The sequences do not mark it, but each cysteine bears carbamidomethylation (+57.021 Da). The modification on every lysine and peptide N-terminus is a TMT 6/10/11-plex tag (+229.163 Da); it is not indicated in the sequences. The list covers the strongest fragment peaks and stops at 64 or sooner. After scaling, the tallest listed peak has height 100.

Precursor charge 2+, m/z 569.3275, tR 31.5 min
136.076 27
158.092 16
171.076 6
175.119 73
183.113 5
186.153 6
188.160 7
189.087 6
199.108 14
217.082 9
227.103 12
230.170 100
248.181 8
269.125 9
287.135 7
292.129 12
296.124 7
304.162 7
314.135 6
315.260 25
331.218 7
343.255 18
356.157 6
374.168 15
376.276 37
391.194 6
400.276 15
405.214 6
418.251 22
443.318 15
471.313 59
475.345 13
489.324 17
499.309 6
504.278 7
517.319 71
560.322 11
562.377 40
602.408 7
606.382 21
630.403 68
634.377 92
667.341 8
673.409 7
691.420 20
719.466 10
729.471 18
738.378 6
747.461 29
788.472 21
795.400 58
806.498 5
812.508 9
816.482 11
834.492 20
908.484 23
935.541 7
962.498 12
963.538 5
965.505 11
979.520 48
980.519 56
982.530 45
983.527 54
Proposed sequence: IGAYLSER (near certain)
Modified residues: only the fixed ones | Formula: C48[13C]4H85N12[15N]O15 | Calculated mass: 1136.6393 Da | Share of listed intensity explained: 49% | Bond coverage: 7 of 7 | Protein: EFR3 homolog B (Efr3b, A0A8I5ZM57) | Location: 53-60 | Organism: Rattus norvegicus | Neutral mass: 1136.640 Da
Fragment matches: 175.12: y1 +R, 304.16: y2 +E, 391.19: y3 +S, 504.28: y4 +L, 667.34: y5 +Y, 738.38: y6 +A, 795.40: y7 +G, 343.26: b1 +I, 400.28: b2 +G, 471.31: b3 +A, 634.38: b4 +Y, 747.46: b5 +L, 834.49: b6 +S, 963.54: b7 +E, 158.09: y1-NH3, 287.14: y2-NH3, 374.17: y3-NH3, 816.48: b6-H2O, 315.26: a1, 443.32: a3, 606.38: a4, 719.47: a5, 806.50: a6, 935.54: a7, 560.32: prec-H2O^2, 292.13: internal GAY, 405.21: internal GAYL, 136.08: imm(Y), 230.17: intact tag

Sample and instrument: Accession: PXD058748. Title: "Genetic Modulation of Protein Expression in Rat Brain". Material from Rattus norvegicus was analysed. Sample conditions: material: whole brain. Protease for the digest: trypsin. Fragmentation by HCD; spectra measured on Orbitrap Fusion.